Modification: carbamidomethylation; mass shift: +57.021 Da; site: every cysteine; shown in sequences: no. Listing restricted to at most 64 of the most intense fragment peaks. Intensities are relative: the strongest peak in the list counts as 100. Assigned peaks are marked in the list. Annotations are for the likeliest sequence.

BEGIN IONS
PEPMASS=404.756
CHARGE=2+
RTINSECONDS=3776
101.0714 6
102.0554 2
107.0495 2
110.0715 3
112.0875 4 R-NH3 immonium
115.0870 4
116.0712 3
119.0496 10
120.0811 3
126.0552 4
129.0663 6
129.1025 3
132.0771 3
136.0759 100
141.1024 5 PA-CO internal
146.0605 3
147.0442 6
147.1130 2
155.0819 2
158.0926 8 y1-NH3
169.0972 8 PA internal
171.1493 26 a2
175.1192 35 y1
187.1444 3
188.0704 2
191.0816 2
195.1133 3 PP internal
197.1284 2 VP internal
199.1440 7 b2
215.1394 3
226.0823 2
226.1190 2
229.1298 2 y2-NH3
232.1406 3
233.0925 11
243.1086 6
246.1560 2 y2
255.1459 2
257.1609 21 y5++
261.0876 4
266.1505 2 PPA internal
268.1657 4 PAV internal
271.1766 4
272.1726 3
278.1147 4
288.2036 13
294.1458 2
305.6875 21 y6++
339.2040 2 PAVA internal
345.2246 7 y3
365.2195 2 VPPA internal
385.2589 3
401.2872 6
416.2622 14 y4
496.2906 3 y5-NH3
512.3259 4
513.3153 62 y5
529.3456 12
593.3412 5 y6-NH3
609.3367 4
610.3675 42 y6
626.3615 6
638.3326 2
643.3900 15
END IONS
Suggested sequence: VVPPAVAR, near certain
Mods: none
Elemental formula: C37H65N11O9
Backbone bonds with an ion: 6 of 7
From protein: 2,3,4,5-tetrahydropyridine-2,6-dicarboxylate N-succinyltransferase (dapD, P0A4U9)
Residues: 106-113
Species: Bordetella bronchiseptica
Observed mass: 807.497 Da

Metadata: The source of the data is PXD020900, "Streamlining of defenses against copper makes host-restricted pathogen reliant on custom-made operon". Sample source (organism): Bordetella bronchiseptica. The sample: material: cells; medium: Stainer-Scholte medium. Enzyme used for proteolysis: trypsin. Instrument = Q Exactive.